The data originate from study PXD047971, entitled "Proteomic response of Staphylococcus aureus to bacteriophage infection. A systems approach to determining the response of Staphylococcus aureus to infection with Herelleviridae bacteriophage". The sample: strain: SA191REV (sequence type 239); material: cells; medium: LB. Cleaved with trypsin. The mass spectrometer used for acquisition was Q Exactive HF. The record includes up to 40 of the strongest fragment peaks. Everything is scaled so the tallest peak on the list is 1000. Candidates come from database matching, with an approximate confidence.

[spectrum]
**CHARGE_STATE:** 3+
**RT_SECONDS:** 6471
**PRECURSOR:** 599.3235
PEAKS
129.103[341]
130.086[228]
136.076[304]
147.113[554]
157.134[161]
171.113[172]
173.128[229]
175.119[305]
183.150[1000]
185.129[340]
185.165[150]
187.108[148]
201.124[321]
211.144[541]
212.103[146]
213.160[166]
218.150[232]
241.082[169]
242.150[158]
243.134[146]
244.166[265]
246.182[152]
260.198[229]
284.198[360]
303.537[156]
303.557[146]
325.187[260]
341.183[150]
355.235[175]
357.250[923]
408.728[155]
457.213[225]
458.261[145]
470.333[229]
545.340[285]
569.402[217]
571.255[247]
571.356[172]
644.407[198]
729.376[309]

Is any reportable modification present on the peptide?
Nope.

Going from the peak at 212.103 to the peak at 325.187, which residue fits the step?
The gap comes to 113.084. The residue that fits is leucine or isoleucine (L/I), residue mass 113.084.

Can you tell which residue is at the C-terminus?
Lysine (K).

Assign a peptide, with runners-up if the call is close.
NPLMDIAEEDVVLPLK - confident

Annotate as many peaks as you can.
147.113 is y1; 260.198 is y2; 357.250 is y3; 470.333 is y4; 569.402 is y5; 212.103 is b2; 325.187 is b3; 571.255 is b5; 129.103 is y1-H2O; 130.086 is y1-NH3; 457.213 is internal PLMD

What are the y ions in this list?
y1, y2, y3, y4 and y5.